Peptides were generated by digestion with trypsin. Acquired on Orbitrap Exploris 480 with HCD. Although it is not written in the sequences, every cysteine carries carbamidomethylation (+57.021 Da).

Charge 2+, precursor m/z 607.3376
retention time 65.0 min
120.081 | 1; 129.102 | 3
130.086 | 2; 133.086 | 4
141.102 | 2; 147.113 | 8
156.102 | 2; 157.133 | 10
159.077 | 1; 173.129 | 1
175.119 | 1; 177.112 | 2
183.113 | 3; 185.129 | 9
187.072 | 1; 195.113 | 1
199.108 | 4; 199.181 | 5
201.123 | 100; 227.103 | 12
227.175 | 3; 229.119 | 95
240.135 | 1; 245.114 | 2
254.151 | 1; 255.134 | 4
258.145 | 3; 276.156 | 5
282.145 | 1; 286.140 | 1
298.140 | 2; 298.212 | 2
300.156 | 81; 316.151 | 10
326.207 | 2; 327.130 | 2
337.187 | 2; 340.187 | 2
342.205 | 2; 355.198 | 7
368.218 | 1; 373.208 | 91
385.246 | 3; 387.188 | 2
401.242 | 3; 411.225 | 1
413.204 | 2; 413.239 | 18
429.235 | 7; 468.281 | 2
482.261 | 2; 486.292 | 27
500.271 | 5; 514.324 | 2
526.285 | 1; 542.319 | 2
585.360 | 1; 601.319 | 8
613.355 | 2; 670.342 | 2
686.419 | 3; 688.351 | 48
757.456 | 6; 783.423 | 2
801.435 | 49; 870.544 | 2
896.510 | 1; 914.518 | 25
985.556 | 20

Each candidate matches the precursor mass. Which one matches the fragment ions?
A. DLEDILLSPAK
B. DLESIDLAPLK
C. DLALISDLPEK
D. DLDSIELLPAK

C (DLALISDLPEK). A count of matched b and y ions gives 3 for A, 4 for B, 13 for C and 4 for D.

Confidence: firm, 99%
Assigned peaks: 129.10: y1-H2O, 130.09: y1-NH3, 147.11: y1, 157.13: internal LA-CO, 185.13: internal LA, 199.11: internal PE-CO, 199.18: internal LI-CO, 201.12: a2, 227.10: internal PE, 227.18: internal LI, 229.12: b2, 258.15: y2-H2O, 276.16: y2, 282.15: b3-H2O, 298.14: internal ISD-H2O, 298.21: internal LAL, 300.16: b3, 316.15: internal ISD, 340.19: internal LPE, 355.20: y3-H2O, 373.21: y3, 385.25: a4, 413.20: internal SDLP, 413.24: b4, 429.24: internal LISD, 468.28: y4-H2O, 486.29: y4, 585.36: a6, 601.32: y5, 613.36: b6, 670.34: y6-H2O, 688.35: y6, 783.42: y7-H2O, 801.44: y7, 896.51: y8-H2O, 914.52: y8, 985.56: y9